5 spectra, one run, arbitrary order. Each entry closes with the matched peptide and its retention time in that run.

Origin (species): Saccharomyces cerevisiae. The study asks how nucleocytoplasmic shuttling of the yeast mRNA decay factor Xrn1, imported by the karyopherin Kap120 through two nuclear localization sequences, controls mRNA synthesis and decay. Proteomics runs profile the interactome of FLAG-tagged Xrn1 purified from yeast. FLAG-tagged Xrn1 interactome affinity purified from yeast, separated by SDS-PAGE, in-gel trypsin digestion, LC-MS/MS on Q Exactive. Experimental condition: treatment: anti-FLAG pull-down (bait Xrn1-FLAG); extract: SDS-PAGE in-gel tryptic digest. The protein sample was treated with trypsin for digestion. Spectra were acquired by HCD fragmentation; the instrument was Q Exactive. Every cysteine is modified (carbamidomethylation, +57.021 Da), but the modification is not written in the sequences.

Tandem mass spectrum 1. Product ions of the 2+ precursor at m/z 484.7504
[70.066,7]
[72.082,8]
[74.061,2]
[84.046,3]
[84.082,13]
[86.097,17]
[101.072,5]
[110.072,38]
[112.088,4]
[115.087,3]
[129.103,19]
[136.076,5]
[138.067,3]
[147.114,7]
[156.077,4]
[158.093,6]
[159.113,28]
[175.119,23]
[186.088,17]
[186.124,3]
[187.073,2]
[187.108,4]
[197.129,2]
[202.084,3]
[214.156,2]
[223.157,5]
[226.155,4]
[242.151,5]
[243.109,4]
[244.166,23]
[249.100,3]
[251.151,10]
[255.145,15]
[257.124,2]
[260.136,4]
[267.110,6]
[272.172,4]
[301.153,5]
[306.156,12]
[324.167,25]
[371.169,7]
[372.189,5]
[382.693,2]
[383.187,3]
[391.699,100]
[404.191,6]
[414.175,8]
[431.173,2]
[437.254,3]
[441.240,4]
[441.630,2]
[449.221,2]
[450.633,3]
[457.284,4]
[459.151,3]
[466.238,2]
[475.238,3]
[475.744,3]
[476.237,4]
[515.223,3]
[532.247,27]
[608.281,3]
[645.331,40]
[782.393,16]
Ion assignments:
| m/z | ion |
|---|---|
| 175.12 | y1 |
| 404.19 | y3 |
| 532.25 | y4 |
| 645.33 | y5 |
| 782.39 | y6 |
| 391.70 | y6++ |
| 187.11 | b2 |
| 324.17 | b3 |
| 437.25 | b4 |
| 158.09 | y1-NH3 |
| 515.22 | y4-NH3 |
| 382.69 | y6-H2O++ |
| 383.19 | y6-NH3++ |
| 306.16 | b3-H2O |
| 159.11 | a2 |
| 475.74 | prec-H2O++ |
| 476.24 | prec-NH3++ |
| 214.16 | int(LQ-CO) |
| 223.16 | int(HL-CO) |
| 242.15 | int(LQ) |
| 243.11 | int(QN) |
| 251.15 | int(HL) |
| 72.08 | imm V |
| 84.05 | imm Q-NH3 |
| 86.10 | imm L/I |
| 101.07 | imm Q |
| 110.07 | imm H |
| 112.09 | imm R-NH3 |
Proposed peptide: SVHLQNDR
Certainty: firm, 99%
Alternatives: nothing close
RT (min): 45.6

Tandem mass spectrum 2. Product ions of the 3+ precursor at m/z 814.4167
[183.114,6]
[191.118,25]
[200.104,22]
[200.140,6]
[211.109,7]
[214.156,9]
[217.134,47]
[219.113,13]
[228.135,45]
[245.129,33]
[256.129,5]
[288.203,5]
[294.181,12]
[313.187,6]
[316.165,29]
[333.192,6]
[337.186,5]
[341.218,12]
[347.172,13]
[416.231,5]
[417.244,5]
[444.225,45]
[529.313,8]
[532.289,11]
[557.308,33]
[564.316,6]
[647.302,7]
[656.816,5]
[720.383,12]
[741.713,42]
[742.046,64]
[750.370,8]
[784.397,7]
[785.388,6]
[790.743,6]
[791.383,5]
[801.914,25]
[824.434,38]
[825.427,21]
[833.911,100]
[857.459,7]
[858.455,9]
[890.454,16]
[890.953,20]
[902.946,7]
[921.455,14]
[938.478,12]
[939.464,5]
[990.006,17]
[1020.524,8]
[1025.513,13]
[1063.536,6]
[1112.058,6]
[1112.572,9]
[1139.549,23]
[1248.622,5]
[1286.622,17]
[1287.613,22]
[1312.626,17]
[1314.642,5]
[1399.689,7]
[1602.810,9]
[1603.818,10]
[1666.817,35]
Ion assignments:
| m/z | ion |
|---|---|
| 294.18 | y2 |
| 784.40 | y6 |
| 921.46 | y7 |
| 1020.52 | y8 |
| 1312.63 | y10 |
| 656.82 | y10++ |
| 785.39 | y13++ |
| 1666.82 | y14 |
| 833.91 | y14++ |
| 890.45 | y15++ |
| 990.01 | y17++ |
| 1063.54 | y18++ |
| 1112.06 | y19++ |
| 741.71 | y19+++ |
| 219.11 | b2 |
| 316.17 | b3 |
| 902.95 | b16++ |
| 857.46 | y7-CH4SO |
| 1248.62 | y10-CH4SO |
| 1602.81 | y14-CH4SO |
| 801.91 | y14-CH4SO++ |
| 858.46 | y15-CH4SO++ |
| 1112.57 | b11-NH3 |
| 1139.55 | b20-NH3++ |
| 191.12 | a2 |
| 256.13 | int(PAS) |
| 313.19 | int(AQI) |
| 347.17 | int(FAQ) |
| 444.23 | int(PFAQ) |
| 557.31 | int(PFAQI) |
| 647.30 | int(PASVYE) |
| 742.05 | y19+++ isotope |
| 890.95 | y15++ isotope |
| 1603.82 | y14-CH4SO isotope |
Proposed peptide: AFPFAQIPASVYEVHM(ox)ETLFK
Certainty: firm, 99%
Alternatives: nothing close
Apparently also in the isolation window: LNLFNSNPYFELR/2 at m/z 813.92, with b2 228.14, y2 288.20, b3 341.22, y3 417.24, y4 564.32, y6 824.43, y7 938.48, y8 1025.51, y10 1286.62
RT (min): 105.9

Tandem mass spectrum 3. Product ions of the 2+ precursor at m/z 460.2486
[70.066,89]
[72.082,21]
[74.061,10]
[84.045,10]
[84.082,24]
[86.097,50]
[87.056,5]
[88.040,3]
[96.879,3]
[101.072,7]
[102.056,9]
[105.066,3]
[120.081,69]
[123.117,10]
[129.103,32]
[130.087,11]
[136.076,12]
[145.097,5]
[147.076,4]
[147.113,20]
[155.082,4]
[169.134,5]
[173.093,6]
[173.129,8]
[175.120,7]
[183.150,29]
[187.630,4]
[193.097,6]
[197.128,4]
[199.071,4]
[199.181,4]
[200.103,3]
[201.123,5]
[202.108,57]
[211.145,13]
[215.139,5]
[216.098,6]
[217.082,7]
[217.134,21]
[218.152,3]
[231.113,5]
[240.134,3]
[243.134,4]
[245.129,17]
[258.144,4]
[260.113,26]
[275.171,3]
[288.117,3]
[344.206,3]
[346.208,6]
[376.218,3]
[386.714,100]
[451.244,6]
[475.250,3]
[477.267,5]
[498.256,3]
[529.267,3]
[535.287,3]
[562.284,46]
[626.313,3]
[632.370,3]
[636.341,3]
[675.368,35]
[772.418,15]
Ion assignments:
| m/z | ion |
|---|---|
| 147.11 | y1 |
| 275.17 | y2 |
| 346.21 | y3 |
| 475.25 | y4 |
| 562.28 | y5 |
| 675.37 | y6 |
| 772.42 | y7 |
| 386.71 | y7++ |
| 245.13 | b2 |
| 129.10 | y1-H2O |
| 130.09 | y1-NH3 |
| 258.14 | y2-NH3 |
| 217.13 | a2 |
| 451.24 | prec-H2O++ |
| 173.13 | int(IS-CO) |
| 183.15 | int(PI-CO) |
| 199.07 | int(SE-H2O) |
| 200.10 | int(AQ) |
| 201.12 | int(IS) |
| 211.15 | int(PI) |
| 217.08 | int(SE) |
| 288.12 | int(SEA) |
| 498.26 | int(PISEA) |
| 626.31 | int(PISEAQ) |
| 70.07 | imm P |
| 84.05 | imm E-H2O |
| 84.08 | imm K-NH3 |
| 86.10 | imm L/I |
| 101.07 | imm Q |
| 102.06 | imm E |
| 120.08 | imm F |
Proposed peptide: FPISEAQK
Certainty: firm, 99%
Alternatives: nothing close
RT (min): 65.2

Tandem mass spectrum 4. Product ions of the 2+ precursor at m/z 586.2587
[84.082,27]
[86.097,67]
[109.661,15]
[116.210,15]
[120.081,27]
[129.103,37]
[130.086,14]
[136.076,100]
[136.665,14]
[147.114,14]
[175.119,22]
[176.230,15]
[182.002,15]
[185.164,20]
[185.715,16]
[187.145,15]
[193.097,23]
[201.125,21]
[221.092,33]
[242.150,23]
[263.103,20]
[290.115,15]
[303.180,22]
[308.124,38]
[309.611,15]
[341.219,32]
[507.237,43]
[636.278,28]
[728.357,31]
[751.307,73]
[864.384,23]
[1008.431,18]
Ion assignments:
| m/z | ion |
|---|---|
| 175.12 | y1 |
| 507.24 | y4 |
| 636.28 | y5 |
| 751.31 | y6 |
| 864.38 | y7 |
| 1008.43 | y9 |
| 221.09 | b2 |
| 308.12 | b3 |
| 290.12 | b3-H2O |
| 193.10 | a2 |
| 201.13 | int(SL) |
| 86.10 | imm L/I |
| 136.08 | imm Y |
Proposed peptide: YGSLDETCAR
Certainty: firm, 99%
Alternatives: nothing close
RT (min): 60.3

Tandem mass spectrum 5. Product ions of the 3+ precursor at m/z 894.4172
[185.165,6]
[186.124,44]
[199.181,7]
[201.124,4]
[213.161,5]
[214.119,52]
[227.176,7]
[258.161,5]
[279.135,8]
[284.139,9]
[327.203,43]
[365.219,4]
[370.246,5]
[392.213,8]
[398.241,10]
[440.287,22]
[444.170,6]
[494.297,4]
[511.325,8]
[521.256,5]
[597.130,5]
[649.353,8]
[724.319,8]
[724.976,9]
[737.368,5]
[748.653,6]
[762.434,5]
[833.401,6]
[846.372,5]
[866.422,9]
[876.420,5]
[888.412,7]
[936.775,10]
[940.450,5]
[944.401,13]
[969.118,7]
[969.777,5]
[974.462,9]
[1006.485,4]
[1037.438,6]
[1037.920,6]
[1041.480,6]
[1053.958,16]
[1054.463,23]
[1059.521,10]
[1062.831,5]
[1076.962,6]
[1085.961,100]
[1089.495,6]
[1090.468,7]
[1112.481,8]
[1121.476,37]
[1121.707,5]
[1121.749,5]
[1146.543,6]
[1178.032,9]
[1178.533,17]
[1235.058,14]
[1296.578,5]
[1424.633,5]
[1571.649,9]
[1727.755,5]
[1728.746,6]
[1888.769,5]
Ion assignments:
| m/z | ion |
|---|---|
| 392.21 | y4 |
| 521.26 | y5 |
| 649.35 | y6 |
| 762.43 | y7 |
| 1424.63 | y12 |
| 1571.65 | y13 |
| 1727.76 | y15 |
| 944.40 | y16++ |
| 1037.44 | y17++ |
| 1085.96 | y18++ |
| 1121.48 | y19++ |
| 1178.03 | y20++ |
| 214.12 | b2 |
| 327.20 | b3 |
| 440.29 | b4 |
| 511.33 | b5 |
| 201.12 | y2-NH3 |
| 1053.96 | y18-CH4SO++ |
| 1076.96 | y18-H2O++ |
| 1112.48 | y19-H2O++ |
| 494.30 | b5-NH3 |
| 186.12 | a2 |
| 888.41 | prec-H2O+++ |
| 185.17 | int(VI-CO) |
| 199.18 | int(IL-CO) |
| 213.16 | int(VI) |
| 227.18 | int(IL) |
| 284.14 | int(PW) |
| 444.17 | int(PWC) |
| 1054.46 | y18-CH4SO++ isotope |
| 1178.53 | y20++ isotope |
| 1728.75 | y15 isotope |
Proposed peptide: NVILAPWCGVM(ox)ECEEDIKESSAK
Certainty: firm, 99%
Alternatives: nothing close
RT (min): 97.1